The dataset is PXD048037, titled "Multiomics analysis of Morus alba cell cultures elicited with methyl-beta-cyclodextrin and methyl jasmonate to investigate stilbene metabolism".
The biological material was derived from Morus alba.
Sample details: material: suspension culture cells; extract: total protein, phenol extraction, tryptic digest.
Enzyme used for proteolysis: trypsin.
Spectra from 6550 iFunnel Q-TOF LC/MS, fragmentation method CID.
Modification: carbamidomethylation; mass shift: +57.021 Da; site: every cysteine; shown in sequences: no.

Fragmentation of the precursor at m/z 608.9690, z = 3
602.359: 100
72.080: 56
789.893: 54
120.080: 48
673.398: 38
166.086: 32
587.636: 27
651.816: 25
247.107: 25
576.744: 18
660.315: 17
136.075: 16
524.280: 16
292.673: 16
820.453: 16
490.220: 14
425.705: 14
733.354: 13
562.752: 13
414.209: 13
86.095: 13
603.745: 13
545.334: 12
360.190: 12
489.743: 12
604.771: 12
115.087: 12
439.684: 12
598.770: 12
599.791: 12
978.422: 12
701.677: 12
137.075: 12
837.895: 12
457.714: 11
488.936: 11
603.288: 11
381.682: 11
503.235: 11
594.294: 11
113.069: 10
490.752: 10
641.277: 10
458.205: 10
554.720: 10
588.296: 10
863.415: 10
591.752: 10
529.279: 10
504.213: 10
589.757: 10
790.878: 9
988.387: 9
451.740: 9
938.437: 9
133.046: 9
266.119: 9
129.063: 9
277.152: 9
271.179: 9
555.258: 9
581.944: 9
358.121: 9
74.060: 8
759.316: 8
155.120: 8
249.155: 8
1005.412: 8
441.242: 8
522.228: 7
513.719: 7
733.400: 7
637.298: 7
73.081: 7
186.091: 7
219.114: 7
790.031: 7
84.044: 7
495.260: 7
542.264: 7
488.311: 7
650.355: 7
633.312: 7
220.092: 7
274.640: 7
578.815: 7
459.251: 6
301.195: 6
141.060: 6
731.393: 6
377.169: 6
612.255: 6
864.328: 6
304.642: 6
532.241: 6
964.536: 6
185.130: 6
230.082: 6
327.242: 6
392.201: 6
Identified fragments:
- y4, 488.311
- y5, 545.334
- y6, 602.359
- y7, 673.398
- y8, 820.453
- y9++, 490.752
- y12++, 651.816
- y13++, 733.354
- y14++, 789.893
- y15++, 863.415
- b2, 247.107
- b3, 360.190
- b5, 660.315
- b8, 1005.412
- b9++, 576.744
- b10++, 612.255
- y2-NH3, 271.179
- y6-H2O++, 292.673
- b8-NH3, 988.387
- b10-NH3++, 603.745
- a2, 219.114
- parent-NH3+++, 603.288
- internal AG, 129.063
- internal LY, 277.152
- internal LYH, 414.209
- internal LYHQ, 542.264
- imm. V, 72.080
- imm. T, 74.060
- imm. Q-NH3, 84.044
- imm. L/I, 86.095
- imm. F, 120.080
- imm. Y, 136.075
Best candidate: VM(+15.99)LYHQGCFAGGTVLR
ID confidence: 99%
Modified residues: oxidation on M2; Elemental formula: C80H125N23O22S2; Calculated mass: 1823.8811 Da; Bonds covered: 11 of 15; Precursor neutral mass: 1823.885 Da; Stretches of unproven order: Q6-G7, T13-R16